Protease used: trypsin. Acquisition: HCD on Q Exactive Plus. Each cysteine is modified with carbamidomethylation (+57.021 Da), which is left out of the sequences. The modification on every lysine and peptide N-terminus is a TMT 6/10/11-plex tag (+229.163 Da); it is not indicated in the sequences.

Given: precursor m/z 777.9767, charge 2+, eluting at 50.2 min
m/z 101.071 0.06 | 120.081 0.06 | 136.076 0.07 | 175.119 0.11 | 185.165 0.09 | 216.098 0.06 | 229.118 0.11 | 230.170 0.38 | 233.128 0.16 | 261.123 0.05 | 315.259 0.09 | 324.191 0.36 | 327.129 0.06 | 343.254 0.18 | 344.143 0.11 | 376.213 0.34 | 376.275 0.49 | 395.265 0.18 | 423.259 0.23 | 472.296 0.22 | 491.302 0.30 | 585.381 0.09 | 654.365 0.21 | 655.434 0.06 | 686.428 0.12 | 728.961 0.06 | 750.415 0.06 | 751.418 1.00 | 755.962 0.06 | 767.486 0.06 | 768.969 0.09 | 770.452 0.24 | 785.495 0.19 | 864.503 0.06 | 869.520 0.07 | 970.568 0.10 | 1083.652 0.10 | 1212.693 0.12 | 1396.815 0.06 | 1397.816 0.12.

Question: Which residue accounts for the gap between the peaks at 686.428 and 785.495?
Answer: The gap comes to 99.067. The residue that fits is valine (V), residue mass 99.068.

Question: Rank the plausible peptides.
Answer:
- LELTVPVLTQGR [almost certain]

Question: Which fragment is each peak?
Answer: 101.071 immonium Q, 175.119 y1, 230.170 intact tag, 315.259 a1, 343.254 b1, 472.296 b2, 585.381 b3, 686.428 b4, 767.486 b5-H2O, 768.969 p-H2O²⁺, 770.452 y7, 785.495 b5, 869.520 y8, 970.568 y9, 1083.652 y10, 1212.693 y11

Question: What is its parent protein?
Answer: Multidrug efflux RND transporter permease subunit (E8L03_11760, A0ABX6NG15), residues 229 to 240 (not unique: other genes encoding it, 1).

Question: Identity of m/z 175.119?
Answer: That's y1 at m/z 175.119, in other words the last residue (R), charge 1+.

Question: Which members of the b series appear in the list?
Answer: b1, b2, b3, b4 and b5.

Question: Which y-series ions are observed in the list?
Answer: y1, y7, y8, y9, y10 and y11.